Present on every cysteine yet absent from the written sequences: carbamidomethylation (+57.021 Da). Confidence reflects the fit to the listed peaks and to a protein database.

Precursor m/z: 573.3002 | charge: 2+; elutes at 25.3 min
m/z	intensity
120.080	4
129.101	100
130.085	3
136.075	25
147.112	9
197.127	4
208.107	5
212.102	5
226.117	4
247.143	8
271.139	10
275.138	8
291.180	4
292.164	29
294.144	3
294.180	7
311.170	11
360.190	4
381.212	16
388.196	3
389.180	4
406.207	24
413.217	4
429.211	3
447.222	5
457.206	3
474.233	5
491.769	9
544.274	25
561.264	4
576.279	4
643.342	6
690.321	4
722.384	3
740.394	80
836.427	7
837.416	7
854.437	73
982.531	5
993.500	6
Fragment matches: y1+ (147.112); y2+ (294.180); y3+ (381.212); y4+ (544.274); y5+ (643.342); y6+ (740.394); y7+ (854.437); y8+ (982.531); y8++ (491.769); b2+ (292.164); b3+ (406.207); y1-H2O+ (129.101); y1-NH3+ (130.085); y6-H2O+ (722.384); y7-H2O+ (836.427); y7-NH3+ (837.416); b2-NH3+ (275.138); b3-H2O+ (388.196); b3-NH3+ (389.180); internal PV (197.127); internal NP (212.102); internal NPV (311.170); internal PVY (360.190); internal PVYS (447.222); internal NPVY (474.233); imm F (120.080); imm Y (136.075)
Ranking: {"YKNPVYSFK": 0.99}
Modifications: none; Calculated mass: 1144.5917 Da; Intensity explained: 89%; Protein: Fused isobutyryl-CoA mutase (icmF, A5FHG1); Taxon: Flavobacterium johnsoniae; Observed mass: 1144.586 Da

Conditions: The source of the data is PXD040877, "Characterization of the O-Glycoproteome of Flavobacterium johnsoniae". The biological material was derived from Flavobacterium johnsoniae UW101. Sample details: strain: UW101; material: soluble fraction; extract: SDS-PAGE gel bands, trypsin digest. Digest: trypsin. Instrument used: Orbitrap Fusion Lumos.